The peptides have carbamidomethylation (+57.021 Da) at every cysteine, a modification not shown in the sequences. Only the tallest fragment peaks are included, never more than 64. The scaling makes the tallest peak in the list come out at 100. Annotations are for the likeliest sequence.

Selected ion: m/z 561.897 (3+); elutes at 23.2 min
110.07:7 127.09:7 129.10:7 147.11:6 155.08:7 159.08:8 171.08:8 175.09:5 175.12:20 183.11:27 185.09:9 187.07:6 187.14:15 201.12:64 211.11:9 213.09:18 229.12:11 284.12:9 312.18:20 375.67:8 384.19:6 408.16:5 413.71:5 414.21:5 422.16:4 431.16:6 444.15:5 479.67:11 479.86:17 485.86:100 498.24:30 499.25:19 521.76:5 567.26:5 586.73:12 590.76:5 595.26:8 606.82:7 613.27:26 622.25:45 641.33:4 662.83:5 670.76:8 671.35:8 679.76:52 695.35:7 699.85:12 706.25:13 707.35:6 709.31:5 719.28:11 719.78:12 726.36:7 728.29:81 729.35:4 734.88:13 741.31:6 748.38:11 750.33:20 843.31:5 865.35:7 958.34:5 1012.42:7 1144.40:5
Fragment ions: 175.12 -> y1, 312.18 -> y2, 498.24 -> y4, 613.27 -> y5, 750.33 -> y6, 375.67 -> y6++, 865.35 -> y7, 1012.42 -> y8, 586.73 -> y9++, 679.76 -> y11++, 728.29 -> y12++, 485.86 -> y12+++, 229.12 -> b2, 595.26 -> y5-H2O, 670.76 -> y11-H2O++, 719.28 -> y12-H2O++, 211.11 -> b2-H2O, 201.12 -> a2, 159.08 -> int. DA-CO, 185.09 -> int. PD-CO, 187.07 -> int. DA, 213.09 -> int. PD, 284.12 -> int. PDA, 444.15 -> int. PDAC, 706.25 -> int. PDACFN(deam), 110.07 -> Imm-H, 719.78 -> y12-H2O++ iso1
Best candidate: EVPDACFN(deam)HN(deam)GEHR
Conf.: firm, 99%
Modifications: deamidation on N8 and deamidation on N10
Matched intensity: 64%
Backbone bonds with an ion: 10 of 13
Stretches of unproven order: E1-V2, D4-A5, G11-E12

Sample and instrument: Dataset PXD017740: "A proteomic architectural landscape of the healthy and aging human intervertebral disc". Material from Homo sapiens was analysed. Sample details: material: intervertebral disc; extract: 4M guanidine hydrochloride extract, tryptic peptides; fraction: high pH reversed-phase fraction 2. Proteins were proteolysed with trypsin. Spectra were acquired by HCD fragmentation; the instrument was Orbitrap Fusion Lumos.